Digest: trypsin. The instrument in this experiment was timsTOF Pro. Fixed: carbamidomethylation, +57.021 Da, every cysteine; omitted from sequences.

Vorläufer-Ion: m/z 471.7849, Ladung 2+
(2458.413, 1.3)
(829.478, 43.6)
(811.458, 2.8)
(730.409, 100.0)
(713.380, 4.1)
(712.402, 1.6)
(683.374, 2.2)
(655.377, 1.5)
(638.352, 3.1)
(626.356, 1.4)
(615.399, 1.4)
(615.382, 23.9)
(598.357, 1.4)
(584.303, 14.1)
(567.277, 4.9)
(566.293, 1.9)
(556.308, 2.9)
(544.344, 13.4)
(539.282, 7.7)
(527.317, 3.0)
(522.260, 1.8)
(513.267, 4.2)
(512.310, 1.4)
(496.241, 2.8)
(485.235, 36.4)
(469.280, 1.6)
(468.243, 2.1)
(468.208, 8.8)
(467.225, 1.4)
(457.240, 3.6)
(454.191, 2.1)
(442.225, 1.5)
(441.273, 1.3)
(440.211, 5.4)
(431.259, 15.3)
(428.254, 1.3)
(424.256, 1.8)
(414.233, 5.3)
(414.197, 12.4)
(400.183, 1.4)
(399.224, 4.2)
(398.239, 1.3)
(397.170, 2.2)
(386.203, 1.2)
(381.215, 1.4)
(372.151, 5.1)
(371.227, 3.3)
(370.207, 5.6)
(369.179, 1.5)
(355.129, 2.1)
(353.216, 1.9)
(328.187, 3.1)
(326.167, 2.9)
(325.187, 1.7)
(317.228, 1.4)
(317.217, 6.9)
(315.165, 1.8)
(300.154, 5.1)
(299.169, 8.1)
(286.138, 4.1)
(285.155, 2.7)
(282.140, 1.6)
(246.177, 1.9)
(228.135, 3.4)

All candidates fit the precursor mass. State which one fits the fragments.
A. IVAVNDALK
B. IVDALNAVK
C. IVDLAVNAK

Candidate B. b and y ions matched in the spectrum: 3 for A, 11 for B and 7 for C.

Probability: 0.99
Peak annotations: 246.177 y2; 317.217 y3; 431.259 y4; 544.344 y5; 615.382 y6; 730.409 y7; 829.478 y8; 328.187 b3; 399.224 b4; 512.310 b5; 626.356 b6; 414.233 y4-17; 527.317 y5-17; 598.357 y6-17; 712.402 y7-18; 713.380 y7-17; 811.458 y8-18; 381.215 b4-18; 371.227 a4; 228.135 LN internal; 285.155 NAV internal; 286.138 VDA internal; 299.169 ALN internal; 300.154 DAL internal; 370.207 ALNA internal; 398.239 LNAV internal; 414.197 DALN internal